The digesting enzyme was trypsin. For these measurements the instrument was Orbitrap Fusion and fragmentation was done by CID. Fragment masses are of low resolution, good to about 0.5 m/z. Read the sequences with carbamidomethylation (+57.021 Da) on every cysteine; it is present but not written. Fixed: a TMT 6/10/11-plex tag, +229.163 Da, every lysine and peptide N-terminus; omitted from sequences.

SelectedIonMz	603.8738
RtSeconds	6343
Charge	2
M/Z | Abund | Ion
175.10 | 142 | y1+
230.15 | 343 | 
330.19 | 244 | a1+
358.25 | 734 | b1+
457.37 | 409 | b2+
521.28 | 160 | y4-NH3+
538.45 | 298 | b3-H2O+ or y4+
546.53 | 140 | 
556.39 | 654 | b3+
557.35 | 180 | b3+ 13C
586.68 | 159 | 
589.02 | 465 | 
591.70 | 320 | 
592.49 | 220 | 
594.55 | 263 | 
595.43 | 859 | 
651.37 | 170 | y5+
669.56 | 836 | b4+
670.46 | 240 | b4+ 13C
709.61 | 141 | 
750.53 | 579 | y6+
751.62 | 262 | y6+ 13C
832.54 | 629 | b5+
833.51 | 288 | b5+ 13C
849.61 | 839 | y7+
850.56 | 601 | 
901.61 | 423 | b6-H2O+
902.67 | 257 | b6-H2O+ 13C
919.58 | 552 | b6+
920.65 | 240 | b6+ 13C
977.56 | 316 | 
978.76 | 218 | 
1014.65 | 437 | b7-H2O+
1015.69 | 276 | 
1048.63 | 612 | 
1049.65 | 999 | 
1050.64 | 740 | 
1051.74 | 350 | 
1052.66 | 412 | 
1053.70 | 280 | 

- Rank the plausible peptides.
  QVVLYSIR
Confidence: 99%

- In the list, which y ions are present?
  y1, y5, y6 and y7.

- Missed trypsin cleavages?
  Count: 0.